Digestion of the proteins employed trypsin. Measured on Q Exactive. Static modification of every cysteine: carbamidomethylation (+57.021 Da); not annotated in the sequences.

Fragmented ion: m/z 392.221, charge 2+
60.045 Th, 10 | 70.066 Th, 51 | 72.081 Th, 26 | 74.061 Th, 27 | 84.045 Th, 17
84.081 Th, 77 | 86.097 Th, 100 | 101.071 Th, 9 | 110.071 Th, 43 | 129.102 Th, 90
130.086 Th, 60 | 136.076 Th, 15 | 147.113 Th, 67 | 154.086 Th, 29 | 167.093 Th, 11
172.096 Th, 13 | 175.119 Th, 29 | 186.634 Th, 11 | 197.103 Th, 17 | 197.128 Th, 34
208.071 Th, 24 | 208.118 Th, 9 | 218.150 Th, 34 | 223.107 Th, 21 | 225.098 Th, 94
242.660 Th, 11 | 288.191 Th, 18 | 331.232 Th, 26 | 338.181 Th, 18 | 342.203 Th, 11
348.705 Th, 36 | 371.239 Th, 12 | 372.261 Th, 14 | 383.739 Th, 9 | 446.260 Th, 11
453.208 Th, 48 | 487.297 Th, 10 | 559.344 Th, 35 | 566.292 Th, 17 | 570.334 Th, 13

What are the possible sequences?
SHLDIAK, 99%

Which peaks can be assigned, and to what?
[(60.045, "a1"), (84.081, "K-NH3 immonium"), (86.097, "L/I immonium"), (110.071, "H immonium"), (129.102, "y1-H2O"), (130.086, "y1-NH3"), (147.113, "y1"), (197.103, "a2"), (218.150, "y2"), (225.098, "b2"), (331.232, "y3"), (338.181, "b3"), (342.203, "internal LDI"), (348.705, "y6++"), (446.260, "y4"), (453.208, "b4"), (559.344, "y5"), (566.292, "b5")]

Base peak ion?
m/z 86.097, ion L/I immonium, the immonium ion of leucine or isoleucine.

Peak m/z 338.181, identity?
That's b3 at m/z 338.181, in other words the first 3 residues (SHL), charge 1+.

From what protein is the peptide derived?
Dipeptide/oligopeptide/nickel ABC transporter ATPase (RAM_41225, A0A9R0P5P4), residues 131 to 137.